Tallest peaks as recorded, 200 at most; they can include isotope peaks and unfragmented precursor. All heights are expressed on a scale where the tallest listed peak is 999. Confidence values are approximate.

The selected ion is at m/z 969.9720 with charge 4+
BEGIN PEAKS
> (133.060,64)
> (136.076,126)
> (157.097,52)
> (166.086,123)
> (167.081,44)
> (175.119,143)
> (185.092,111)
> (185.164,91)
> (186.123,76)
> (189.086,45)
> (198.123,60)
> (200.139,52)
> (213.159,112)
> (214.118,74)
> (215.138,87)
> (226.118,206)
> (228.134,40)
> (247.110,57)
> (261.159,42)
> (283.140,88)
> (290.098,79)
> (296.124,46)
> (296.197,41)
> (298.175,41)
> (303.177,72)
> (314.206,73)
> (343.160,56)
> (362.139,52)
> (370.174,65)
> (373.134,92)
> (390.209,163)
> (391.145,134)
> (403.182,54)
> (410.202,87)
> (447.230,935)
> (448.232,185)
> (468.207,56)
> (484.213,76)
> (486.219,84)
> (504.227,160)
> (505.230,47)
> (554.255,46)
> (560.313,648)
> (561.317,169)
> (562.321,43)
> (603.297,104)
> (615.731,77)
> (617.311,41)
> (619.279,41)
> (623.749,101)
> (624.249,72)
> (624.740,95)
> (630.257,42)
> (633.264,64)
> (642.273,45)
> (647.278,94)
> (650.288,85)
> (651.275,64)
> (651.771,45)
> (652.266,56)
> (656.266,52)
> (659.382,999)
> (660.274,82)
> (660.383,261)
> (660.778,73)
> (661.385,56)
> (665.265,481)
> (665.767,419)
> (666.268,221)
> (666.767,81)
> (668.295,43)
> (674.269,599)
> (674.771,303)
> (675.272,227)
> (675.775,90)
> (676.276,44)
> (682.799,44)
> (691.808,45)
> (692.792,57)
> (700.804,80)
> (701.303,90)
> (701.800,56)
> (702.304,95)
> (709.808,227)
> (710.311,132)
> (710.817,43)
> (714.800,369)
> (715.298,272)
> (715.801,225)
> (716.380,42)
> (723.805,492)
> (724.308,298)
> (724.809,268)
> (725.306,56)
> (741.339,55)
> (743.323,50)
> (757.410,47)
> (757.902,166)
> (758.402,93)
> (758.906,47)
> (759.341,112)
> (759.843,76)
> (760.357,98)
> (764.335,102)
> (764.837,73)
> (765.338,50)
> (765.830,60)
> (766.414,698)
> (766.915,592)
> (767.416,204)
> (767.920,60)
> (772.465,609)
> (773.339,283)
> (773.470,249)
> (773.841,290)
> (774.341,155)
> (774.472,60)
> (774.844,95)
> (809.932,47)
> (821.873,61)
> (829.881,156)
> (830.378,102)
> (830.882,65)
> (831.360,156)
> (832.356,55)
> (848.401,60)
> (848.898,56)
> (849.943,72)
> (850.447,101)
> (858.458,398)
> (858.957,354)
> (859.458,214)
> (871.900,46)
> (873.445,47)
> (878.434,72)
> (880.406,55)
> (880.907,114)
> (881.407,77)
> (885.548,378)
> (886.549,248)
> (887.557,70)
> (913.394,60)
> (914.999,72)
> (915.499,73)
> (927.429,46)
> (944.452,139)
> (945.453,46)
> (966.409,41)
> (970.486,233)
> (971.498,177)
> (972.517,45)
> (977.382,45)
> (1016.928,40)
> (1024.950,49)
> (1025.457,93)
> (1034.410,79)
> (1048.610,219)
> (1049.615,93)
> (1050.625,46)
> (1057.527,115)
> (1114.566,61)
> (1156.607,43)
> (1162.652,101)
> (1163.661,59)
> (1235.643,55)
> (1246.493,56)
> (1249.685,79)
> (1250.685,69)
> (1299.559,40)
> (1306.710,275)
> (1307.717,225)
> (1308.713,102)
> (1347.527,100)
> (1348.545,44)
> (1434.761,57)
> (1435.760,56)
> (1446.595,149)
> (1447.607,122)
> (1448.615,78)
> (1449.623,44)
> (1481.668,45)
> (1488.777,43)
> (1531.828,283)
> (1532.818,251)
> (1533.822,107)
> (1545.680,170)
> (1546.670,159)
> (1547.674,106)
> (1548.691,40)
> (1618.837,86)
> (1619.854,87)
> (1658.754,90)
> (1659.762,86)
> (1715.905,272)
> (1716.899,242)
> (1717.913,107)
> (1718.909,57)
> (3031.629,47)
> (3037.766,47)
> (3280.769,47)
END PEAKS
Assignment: VM[Oxidation]DMLHSM[Oxidation]GPDTVVITSSDLPSPQGSNYLIVLGSQR
Confidence: fairly high
Other candidates: VM[Oxidation]DM[Oxidation]LHSMGPDTVVITSSDLPSPQGSNYLIVLGSQR [very low]
Too few site-determining ions to place the modification firmly.
Modifications: oxidation on M2 and oxidation on M8 | Formula: C165H270N44O57S3 | Precursor mass error: -4.0 ppm | Cleavages seen: 29 of 35 | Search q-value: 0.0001 | Source protein: Pyridoxal kinase (PDXK, O00764) | Protein's organism: Homo sapiens | Measured neutral mass: 3875.859 Da
Identified fragments under the best match: 136.076 is imm. Y; 157.097 is internal-PS-CO; 167.081 is internal-PS-H2O; 175.119 is y1; 185.092 is internal-PS; 185.164 is internal-VI-CO; 189.086 is internal-TS; 198.123 is internal-PQ-CO; 213.159 is internal-VI; 215.138 is internal-IT; 226.118 is internal-PQ; 247.110 is b2; 283.140 is internal-PQG; 290.098 is internal-SSD; 296.197 is internal-VIT-H2O; 298.175 is internal-LPS; 303.177 is y2; 314.206 is internal-VIT; 362.139 is b3; 370.174 is internal-SPQG; 390.209 is y3; 391.145 is internal-TSSD; 403.182 is internal-SSDL; 410.202 is internal-PSPQ; 447.230 is y4; 448.232 is y4 M+1; 484.213 is internal-PQGSN; 554.255 is internal-PSPQGS; 560.313 is y5; 561.317 is y5 M+1; 562.321 is y5 M+2; 623.749 is b11^2+; 624.249 is b11^2+ M+1; 647.278 is internal-PQGSNY; 659.382 is y6; 660.383 is y6 M+1; 661.385 is y6 M+2; 665.265 is b12-H2O^2+; 665.767 is b12-H2O^2+ M+1; 666.268 is b12-H2O^2+ M+2; 666.767 is b12-H2O^2+ M+3; 674.269 is b12^2+; 674.771 is b12^2+ M+1; 675.272 is b12^2+ M+2; 675.775 is b12^2+ M+3; 714.800 is b13-H2O^2+; 715.298 is b13-H2O^2+ M+1; 715.801 is b13-H2O^2+ M+2; 723.805 is b13^2+; 724.308 is b13^2+ M+1; 724.809 is b13^2+ M+2; 725.306 is b13^2+ M+3; 743.323 is b6; 757.410 is y14-H2O^2+; 757.902 is y14-NH3^2+; 758.402 is y14-NH3^2+ M+1; 758.906 is y14-NH3^2+ M+2; 764.335 is b14-H2O^2+; 764.837 is b14-H2O^2+ M+1; 765.338 is b14-H2O^2+ M+2; 766.414 is y14^2+; 766.915 is y14^2+ M+1; 767.416 is y14^2+ M+2; 767.920 is y14^2+ M+3; 772.465 is y7; 773.339 is b14^2+; 773.470 is y7 M+1; 773.841 is b14^2+ M+1; 774.341 is b14^2+ M+2; 774.472 is y7 M+2; 774.844 is b14^2+ M+3; 809.932 is y15^2+; 829.881 is b15^2+; 830.378 is b15^2+ M+1; 830.882 is b15^2+ M+2; 849.943 is y16-NH3^2+; 850.447 is y16-NH3^2+ M+1; 858.458 is y16^2+; 858.957 is y16^2+ M+1; 859.458 is y16^2+ M+2; 880.406 is b16^2+; 880.907 is b16^2+ M+1; 881.407 is b16^2+ M+2; 885.548 is y8; 886.549 is y8 M+1; 887.557 is y8 M+2; 913.394 is b8-CH4SO; 914.999 is y17^2+; 915.499 is y17^2+ M+1; 972.517 is y18^2+; 977.382 is b8; 1024.950 is b19^2+; 1025.457 is b19^2+ M+1; 1034.410 is b9; 1048.610 is y9; 1049.615 is y9 M+1; 1050.625 is y9 M+2; 1162.652 is y10; 1163.661 is y10 M+1; 1246.493 is b11; 1249.685 is y11; 1250.685 is y11 M+1; 1306.710 is y12; 1307.717 is y12 M+1; 1308.713 is y12 M+2; 1347.527 is b12; 1434.761 is y13; 1435.760 is y13 M+1; 1446.595 is b13; 1447.607 is b13 M+1; 1448.615 is b13 M+2; 1449.623 is b13 M+3; 1481.668 is b14-CH4SO; 1531.828 is y14; 1545.680 is b14; 1618.837 is y15; 1619.854 is y15 M+1; 1658.754 is b15; 1659.762 is b15 M+1; 1715.905 is y16; 1716.899 is y16 M+1; 1717.913 is y16 M+2; 1718.909 is y16 M+3

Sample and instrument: Sample origin: Homo sapiens. Recorded for this sample: strain: hTERT ipn02.3 2lambda Schwann cell line; material: cultured Schwann cells; genotype: NF2 knockout; clone: NF2 knockout clone 3; medium: DMEM with 10% fetal bovine serum; extract: multiplexed kinase inhibitor bead (MIB) enrichment. Proteins were subjected to digestion with trypsin. The instrument in this experiment was Q Exactive HF; ions were fragmented by HCD.